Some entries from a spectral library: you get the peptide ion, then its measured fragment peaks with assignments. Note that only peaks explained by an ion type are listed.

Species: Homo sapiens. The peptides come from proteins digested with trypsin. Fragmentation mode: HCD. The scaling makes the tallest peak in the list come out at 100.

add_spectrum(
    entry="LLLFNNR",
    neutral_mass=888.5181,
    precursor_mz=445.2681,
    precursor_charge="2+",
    mz=[120.082,158.093,175.120,199.181,227.176,272.135,289.162,332.183,386.179,403.205,533.250,550.275,646.334,663.359,776.447],
    RelativeIntensity=[4,1,5,64,29,2,2,1,3,17,2,53,4,100,17],
    ion=["imm(F)","y1-NH3","y1","a2","b2","y2-NH3","y2","y5^2","y3-NH3","y3","y4-NH3","y4","y5-NH3","y5","y6"]
)
Match confidence: 0.99

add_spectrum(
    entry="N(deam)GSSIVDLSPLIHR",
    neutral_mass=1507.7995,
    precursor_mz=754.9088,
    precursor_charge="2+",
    mz=[110.072,157.109,173.056,173.129,175.120,185.165,201.124,213.160,229.119,242.079,260.088,294.167,312.179,329.111,345.176,347.122,425.263,432.211,442.194,460.206,541.265,559.277,635.400,674.305,722.432,745.906,769.371,787.384,835.518,856.414,874.426,875.422,950.544,1049.615,1162.696],
    RelativeIntensity=[3,3,5,4,60,19,9,5,3,4,14,5,100,37,3,5,9,13,55,21,13,10,83,13,88,4,11,9,59,5,5,5,88,99,4],
    ion=["imm(H)","y1-H2O","b2","SI-CO internal","y1","IV-CO internal","SI internal","IV internal","DL internal","b3-H2O","b3","y2-H2O","y2","b4-H2O","GSSI internal","b4","y3","a5","b5-H2O","b5","b6-H2O","b6","y5","b7","y6","prec-H2O^2","b8-H2O","b8","y7","b9-H2O","b9","b9 13C","y8","y9","y10"]
)
Match confidence: 0.99

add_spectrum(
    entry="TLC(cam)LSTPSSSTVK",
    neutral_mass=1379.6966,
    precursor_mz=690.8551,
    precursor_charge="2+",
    mz=[129.102,130.086,133.043,147.113,173.128,183.112,185.091,187.144,197.128,201.123,215.139,246.127,274.122,343.143,347.228,361.153,375.168,434.264,521.291,687.370,705.378,806.428,875.434,893.456,1006.544,1166.576],
    RelativeIntensity=[47,18,92,28,7,9,3,100,18,9,45,61,29,6,8,11,38,5,6,3,91,31,8,98,44,32],
    ion=["y1-H2O","y1-NH3","imm(C(cam))","y1","LS-CO internal","LS-H2O internal","PS internal","a2","b2-H2O","LS internal","b2","LC(cam)-CO internal","LC(cam) internal","C(cam)LS-H2O internal","y3","C(cam)LS internal","b3","y4","y5","y7-H2O","y7","y8","y9-H2O","y9","y10","y11"]
)
Match confidence: 0.99